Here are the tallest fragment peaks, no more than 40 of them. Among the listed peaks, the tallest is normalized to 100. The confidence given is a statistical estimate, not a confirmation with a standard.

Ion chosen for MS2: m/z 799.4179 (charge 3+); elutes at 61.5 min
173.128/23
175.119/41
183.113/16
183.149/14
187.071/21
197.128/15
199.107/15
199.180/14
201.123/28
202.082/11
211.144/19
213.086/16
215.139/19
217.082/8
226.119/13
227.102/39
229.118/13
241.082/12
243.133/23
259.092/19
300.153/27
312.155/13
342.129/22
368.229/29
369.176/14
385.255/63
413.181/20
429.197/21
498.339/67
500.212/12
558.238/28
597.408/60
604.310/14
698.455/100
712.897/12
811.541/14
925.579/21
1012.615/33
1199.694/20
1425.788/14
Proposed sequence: DAIEEVTVDPEWSNLTVLPLR (0.99)
Mods: none
Molecular formula: C107H170N26O36
Precursor mass error: +2.0 ppm
Bonds covered: 13 of 20
Neutral mass: 2395.232 Da
Fragment annotation:
173.128 → int VT-CO
175.119 → y1
183.113 → int VT-H2O
183.149 → int LP-CO
187.071 → b2
197.128 → int LT-H2O
199.107 → int PE-CO
201.123 → int VT
202.082 → int SN
211.144 → int LP
213.086 → int DP
215.139 → int LT
227.102 → int PE
229.118 → int EV
241.082 → int EE-H2O
243.133 → int IE
259.092 → int EE
300.153 → b3
312.155 → int VDP
342.129 → int DPE
368.229 → y3-NH3
385.255 → y3
413.181 → int PEW
429.197 → b4
498.339 → y4
500.212 → int PEWS
558.238 → b5
597.408 → y5
698.455 → y6
712.897 → y12++
811.541 → y7
925.579 → y8
1012.615 → y9

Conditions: Cleaved with trypsin. Acquisition details: instrument Q Exactive, fragmentation HCD.